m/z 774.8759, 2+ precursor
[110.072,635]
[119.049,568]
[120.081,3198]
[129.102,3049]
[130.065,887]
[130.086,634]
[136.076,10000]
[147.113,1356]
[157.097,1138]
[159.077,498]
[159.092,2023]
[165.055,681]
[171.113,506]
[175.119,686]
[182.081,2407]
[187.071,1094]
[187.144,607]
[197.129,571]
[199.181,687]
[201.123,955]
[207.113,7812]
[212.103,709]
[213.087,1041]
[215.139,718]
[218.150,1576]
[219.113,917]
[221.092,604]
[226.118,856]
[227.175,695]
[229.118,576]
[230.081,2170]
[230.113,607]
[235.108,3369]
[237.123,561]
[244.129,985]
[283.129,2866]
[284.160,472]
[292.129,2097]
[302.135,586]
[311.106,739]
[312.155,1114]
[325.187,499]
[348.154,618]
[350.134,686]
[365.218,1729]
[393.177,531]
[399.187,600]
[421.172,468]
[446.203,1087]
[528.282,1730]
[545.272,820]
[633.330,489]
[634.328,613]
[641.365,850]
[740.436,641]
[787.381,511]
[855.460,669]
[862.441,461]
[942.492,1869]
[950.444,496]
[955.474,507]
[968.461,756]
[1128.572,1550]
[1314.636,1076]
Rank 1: AYGEWSDVLYFAK, probability 99%
Calculated mass: 1547.7296 Da | Explained intensity: 62% | Bonds covered: 11 of 12 | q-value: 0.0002 | Protein match: Fibronectin type III domain protein (RIL182_01851, C7G7M3) | Position in protein: 308-320 | Organism: Roseburia intestinalis | Precursor neutral mass: 1547.737 Da | Order not shown by the fragments: A1-Y2
Fragment annotation:
ion	m/z
Y immonium	136.076
a_2	207.113
b_2	235.108
F immonium	120.081
y_1-18	129.102
b_3	292.129
W immonium	159.092
y_8	942.492
y_4	528.282
y_3	365.218
y_2	218.150
y_9	1128.572
y_1	147.113
internal GE	187.071
y_11	1314.636
y_2-17	201.123
internal FA	219.113
y_5	641.365
internal YGE	350.134
y_7	855.460
y_6	740.436
y_1-17	130.086
internal YG	221.092
internal SDV	302.135
a_4	393.177
internal GE-28	159.077
b_4	421.172

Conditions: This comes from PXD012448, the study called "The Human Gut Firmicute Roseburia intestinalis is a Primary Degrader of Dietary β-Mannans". Sample from Roseburia intestinalis L1-82. Experimental condition: strain: L1-82; genome: PRJNA30005; medium: YCFA with 0.5% acetylated galactoglucomannan; time: mid-exponential phase. Digestion protease: trypsin. The mass spectrometer used was Q Exactive, with HCD as the fragmentation method.